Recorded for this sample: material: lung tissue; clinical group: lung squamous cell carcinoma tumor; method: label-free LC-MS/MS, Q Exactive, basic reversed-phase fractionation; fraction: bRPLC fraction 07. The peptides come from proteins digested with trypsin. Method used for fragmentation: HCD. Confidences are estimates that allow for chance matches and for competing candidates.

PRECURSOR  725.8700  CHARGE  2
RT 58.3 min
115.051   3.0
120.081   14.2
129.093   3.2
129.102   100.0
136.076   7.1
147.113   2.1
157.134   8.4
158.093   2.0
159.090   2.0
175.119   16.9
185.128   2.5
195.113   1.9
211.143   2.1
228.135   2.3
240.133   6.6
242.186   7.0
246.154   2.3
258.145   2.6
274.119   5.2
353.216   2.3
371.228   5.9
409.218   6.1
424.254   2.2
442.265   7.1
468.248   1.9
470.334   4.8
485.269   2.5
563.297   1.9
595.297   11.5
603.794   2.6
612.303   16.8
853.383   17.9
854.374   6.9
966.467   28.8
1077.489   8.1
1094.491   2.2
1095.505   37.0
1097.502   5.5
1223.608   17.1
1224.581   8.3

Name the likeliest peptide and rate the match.
[Carbamyl]-AIKELEEWYAR
Estimated probability: 0.99
Could also be: none found

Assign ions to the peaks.
b1 (115.051); imm Y (136.076); y1-NH3 (158.093); imm W (159.090); y1 (175.119); b2 (228.135); internal KE-H2O (240.133); internal IK (242.186); y2 (246.154); internal KE (258.145); internal IKE-H2O (353.216); internal IKE (371.228); y3 (409.218); b4-NH3 (468.248); b4 (485.269); y4 (595.297); y9-NH3²⁺ (603.794); y9²⁺ (612.303); y6 (853.383); y7 (966.467); y8-H2O (1077.489); y8 (1095.505); y9 (1223.608)

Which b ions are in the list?
b1, b2 and b4.

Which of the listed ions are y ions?
y1, y2, y3, y4, y6, y7, y8 and y9.

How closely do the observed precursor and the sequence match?
Calculation gives m/z 725.8699, hence an error of +0.2 ppm.

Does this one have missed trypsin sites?
1 missed, following K3.